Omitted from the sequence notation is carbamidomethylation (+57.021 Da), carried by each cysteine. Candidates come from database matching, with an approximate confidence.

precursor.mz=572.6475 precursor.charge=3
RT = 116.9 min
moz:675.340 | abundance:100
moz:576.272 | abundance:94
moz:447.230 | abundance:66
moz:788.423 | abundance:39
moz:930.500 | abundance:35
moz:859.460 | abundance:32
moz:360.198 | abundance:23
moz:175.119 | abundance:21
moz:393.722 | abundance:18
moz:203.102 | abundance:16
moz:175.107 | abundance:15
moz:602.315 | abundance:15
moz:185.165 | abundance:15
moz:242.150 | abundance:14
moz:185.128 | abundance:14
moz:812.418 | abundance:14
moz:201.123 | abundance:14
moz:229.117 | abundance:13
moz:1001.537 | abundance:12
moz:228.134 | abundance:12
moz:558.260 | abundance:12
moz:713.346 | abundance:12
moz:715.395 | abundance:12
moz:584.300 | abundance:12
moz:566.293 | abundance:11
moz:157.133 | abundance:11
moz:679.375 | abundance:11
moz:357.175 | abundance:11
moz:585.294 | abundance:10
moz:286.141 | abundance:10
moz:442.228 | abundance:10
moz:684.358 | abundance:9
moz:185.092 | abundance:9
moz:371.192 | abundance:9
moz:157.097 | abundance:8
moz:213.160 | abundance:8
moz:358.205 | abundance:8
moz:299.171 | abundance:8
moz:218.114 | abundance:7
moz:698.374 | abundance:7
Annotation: 157.133 -> AI-CO internal, 175.107 -> a2, 175.119 -> y1, 185.092 -> b2-H2O, 185.128 -> AI internal, 185.165 -> LV-CO internal, 201.123 -> VE-CO internal, 203.102 -> b2, 213.160 -> LV internal, 228.134 -> IN internal, 229.117 -> VE internal, 286.141 -> b3-H2O, 299.171 -> AIN internal, 357.175 -> b4-H2O, 360.198 -> y3, 447.230 -> y4, 558.260 -> y5-H2O, 576.272 -> y5, 584.300 -> b6-H2O, 602.315 -> b6, 675.340 -> y6, 698.374 -> b7-NH3, 715.395 -> b7, 788.423 -> y7, 859.460 -> y8, 930.500 -> y9, 1001.537 -> y10
What it could be:
  TTTAINLAAALVESGQR (0.99)
Monoisotopic mass: 1714.9214 Da
Bond coverage: 11 of 16
Protein: Chromosome partitioning protein ParA (parA, Q5LWF1)
Location: 25-41
Taxon: Ruegeria pomeroyi
Observed mass: 1714.921 Da
Stretches of unproven order: T3-N6, G15-Q16
Apparently also in the isolation window: GALEAAAEVLAAG (2+), giving 218.114 -> y3, 242.150 -> b3, 371.192 -> b4, 442.228 -> b5, 713.346 -> b8, 812.418 -> b9

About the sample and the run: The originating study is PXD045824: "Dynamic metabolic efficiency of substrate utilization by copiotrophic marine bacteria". Species listed for the study: Alteromonas macleodii and Ruegeria pomeroyi DSS-3. enzyme=trypsin. Instrument used: Orbitrap Fusion.